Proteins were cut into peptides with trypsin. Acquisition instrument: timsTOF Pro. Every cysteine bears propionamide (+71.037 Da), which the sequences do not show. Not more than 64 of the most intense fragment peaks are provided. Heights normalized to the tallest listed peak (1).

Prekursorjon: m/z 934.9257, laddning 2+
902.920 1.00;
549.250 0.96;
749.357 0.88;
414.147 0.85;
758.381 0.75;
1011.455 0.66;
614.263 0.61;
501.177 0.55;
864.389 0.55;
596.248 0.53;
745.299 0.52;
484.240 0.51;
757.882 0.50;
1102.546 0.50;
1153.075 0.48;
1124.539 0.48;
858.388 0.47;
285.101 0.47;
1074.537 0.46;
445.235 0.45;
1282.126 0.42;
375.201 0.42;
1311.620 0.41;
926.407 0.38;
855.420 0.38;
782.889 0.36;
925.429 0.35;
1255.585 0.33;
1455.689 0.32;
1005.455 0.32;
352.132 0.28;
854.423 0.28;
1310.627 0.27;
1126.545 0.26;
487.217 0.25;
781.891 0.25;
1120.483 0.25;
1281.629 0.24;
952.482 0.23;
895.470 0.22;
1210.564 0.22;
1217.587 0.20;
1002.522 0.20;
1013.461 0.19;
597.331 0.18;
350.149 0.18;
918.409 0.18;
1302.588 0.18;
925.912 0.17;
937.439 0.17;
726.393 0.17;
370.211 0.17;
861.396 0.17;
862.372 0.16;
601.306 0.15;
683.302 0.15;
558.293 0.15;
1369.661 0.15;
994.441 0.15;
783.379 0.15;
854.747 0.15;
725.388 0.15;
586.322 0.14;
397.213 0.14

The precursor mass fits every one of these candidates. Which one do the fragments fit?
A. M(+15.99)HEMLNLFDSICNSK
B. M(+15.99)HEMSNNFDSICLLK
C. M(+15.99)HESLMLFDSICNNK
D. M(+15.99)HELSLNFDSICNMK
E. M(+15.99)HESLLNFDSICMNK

Best fit: C

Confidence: confident, 99%
What each peak is:
  285.101 b2
  350.149 b3-CH4SO
  375.201 y3
  414.147 b3
  501.177 b4
  549.250 y4
  596.248 b5-H2O
  614.263 b5
  745.299 b6
  749.357 y6
  858.388 b7
  861.396 y14^2
  864.389 y7
  902.920 prec-CH4SO^2
  925.912 prec-H2O^2
  926.407 prec-NH3^2
  994.441 y8-NH3
  1005.455 b8
  1011.455 y8
  1120.483 b9
  1124.539 y9
  1255.585 y10
  1302.588 b11-H2O
  1455.689 y12